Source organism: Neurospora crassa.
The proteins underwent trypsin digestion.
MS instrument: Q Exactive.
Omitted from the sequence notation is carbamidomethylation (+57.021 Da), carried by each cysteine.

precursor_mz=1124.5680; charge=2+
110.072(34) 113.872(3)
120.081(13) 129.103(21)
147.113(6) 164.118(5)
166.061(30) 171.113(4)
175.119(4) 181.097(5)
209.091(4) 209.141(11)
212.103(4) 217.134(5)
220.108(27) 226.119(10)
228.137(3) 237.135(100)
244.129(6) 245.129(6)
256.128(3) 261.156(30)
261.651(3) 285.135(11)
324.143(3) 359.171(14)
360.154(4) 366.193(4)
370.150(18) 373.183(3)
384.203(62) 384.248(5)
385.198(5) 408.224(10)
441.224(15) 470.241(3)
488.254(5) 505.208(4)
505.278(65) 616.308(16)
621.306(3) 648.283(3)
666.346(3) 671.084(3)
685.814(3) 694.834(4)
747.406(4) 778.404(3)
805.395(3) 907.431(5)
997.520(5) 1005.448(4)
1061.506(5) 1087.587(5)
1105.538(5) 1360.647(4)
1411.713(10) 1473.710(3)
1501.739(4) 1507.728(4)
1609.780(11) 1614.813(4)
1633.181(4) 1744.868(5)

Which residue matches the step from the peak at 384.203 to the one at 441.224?
The step is 57.021; glycine (G) has residue mass 57.021 and matches it.

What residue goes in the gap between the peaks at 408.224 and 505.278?
The gap amounts to 97.054; the matching residue is proline (P) at residue mass 97.053.

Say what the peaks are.
110.07	H immonium
120.08	F immonium
129.10	y1-H2O
147.11	y1
209.14	a2
217.13	int. PF-CO
237.14	b2
244.13	y2-NH3
245.13	int. PF
256.13	int. GPT
261.16	y2
285.14	int. HF
359.17	int. PFN
366.19	b3-H2O
384.20	b3
408.22	y3
441.22	b4
488.25	y4-NH3
505.28	y4
616.31	y5-H2O
694.83	b13 2+
747.41	y6
1411.71	y12
1501.74	b14

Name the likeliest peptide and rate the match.
VHFGPTPTPSTEHLIEPFNK (confidence 0.99)

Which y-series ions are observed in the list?
y1, y2, y3, y4, y6 and y12.

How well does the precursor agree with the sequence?
Against the calculated m/z of 1124.5735, the error is -4.9 ppm.

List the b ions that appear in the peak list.
b2, b3, b4, b13 and b14.

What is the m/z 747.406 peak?
m/z 747.406 is assigned as y6, that is, the last 6 residues (IEPFNK), charge 1+.